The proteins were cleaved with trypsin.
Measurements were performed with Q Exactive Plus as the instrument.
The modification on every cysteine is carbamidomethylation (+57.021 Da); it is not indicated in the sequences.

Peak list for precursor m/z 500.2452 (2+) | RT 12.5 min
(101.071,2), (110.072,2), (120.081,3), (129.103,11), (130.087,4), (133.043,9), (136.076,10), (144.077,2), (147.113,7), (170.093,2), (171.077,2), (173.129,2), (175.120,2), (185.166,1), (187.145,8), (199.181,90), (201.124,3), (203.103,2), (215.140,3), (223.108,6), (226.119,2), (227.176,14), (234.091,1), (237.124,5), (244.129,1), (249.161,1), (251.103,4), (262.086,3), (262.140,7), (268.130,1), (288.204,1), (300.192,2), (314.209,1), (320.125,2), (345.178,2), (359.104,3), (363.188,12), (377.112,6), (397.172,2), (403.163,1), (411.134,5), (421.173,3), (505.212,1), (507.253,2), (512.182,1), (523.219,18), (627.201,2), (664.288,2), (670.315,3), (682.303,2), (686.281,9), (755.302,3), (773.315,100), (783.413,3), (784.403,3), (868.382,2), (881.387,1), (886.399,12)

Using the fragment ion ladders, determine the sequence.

A precursor at m/z 500.2452 with charge 2+ means a neutral mass of 998.476 Da.

Reading from the C-terminal end, the y series starts at water plus a proton (19.018):
y1 147.113: +128.095 = K
y2 262.140: +115.027 = D
y3 363.188: +101.048 = T
y4 523.219: +160.031 = C(+57.02)
y5 686.281: +163.062 = Y
y6 773.315: +87.034 = S
y7 886.399: +113.084 = L/I
Spacing between the final y ion and MH+: 113.08 = L/I

b ions read from the N-terminal end; the starting point is a proton (1.007):
b2 227.176: +226.169 = maybe L/I + L/I
b3 314.209: +87.033 = S

The sequence assigned to this spectrum is LISYCTDK, and its computed mass is 998.474 Da. The masses do not tell L from I, so that choice is not read from the ladders.

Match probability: 99%
Fragment matches: [(773.315, "y6"), (199.181, "a2"), (523.219, "y4"), (227.176, "b2"), (886.399, "y7"), (363.188, "y3"), (129.103, "y1-H2O"), (136.076, "imm(Y)"), (133.043, "imm(C(cam))"), (686.281, "y5"), (262.140, "y2"), (147.113, "y1"), (223.108, "internal-SY-CO"), (377.112, "internal-CTD"), (411.134, "internal-SYC"), (251.103, "internal-SY"), (130.087, "y1-NH3"), (755.302, "y6-H2O"), (359.104, "internal-CTD-H2O"), (201.124, "internal-IS"), (262.086, "internal-CT"), (868.382, "y7-H2O"), (173.129, "internal-IS-CO"), (345.178, "y3-H2O"), (314.209, "b3"), (505.212, "y4-H2O"), (244.129, "y2-H2O"), (512.182, "internal-SYCT"), (234.091, "internal-CT-CO")]